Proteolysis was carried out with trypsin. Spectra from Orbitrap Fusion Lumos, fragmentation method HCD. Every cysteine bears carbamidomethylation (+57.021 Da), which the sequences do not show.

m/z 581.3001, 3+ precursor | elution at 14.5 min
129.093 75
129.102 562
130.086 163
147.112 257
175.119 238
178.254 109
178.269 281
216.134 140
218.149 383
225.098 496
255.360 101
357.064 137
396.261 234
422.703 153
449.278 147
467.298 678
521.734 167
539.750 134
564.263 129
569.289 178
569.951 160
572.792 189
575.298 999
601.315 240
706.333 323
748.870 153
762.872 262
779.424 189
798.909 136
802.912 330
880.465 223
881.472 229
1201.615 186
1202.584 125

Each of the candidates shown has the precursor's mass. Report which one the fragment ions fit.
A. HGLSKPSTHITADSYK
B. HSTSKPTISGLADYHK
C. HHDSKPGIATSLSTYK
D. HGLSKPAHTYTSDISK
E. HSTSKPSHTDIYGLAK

E fits best.

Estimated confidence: confident
Peak assignments:
mz,ion
147.112,y1 +K
218.149,y2 +A
779.424,y7
880.465,y8 +T
1201.615,y11 +PSH
601.315,y11^2+
802.912,y15^2+
225.098,b2 +HS
539.750,b10^2+
706.333,b13^2+ +IYG
762.872,b14^2+ +L
129.102,y1-18
130.086,y1-17
422.703,b8-18^2+
575.298,p-18^3+
216.134,SK internal
881.472,y8 iso1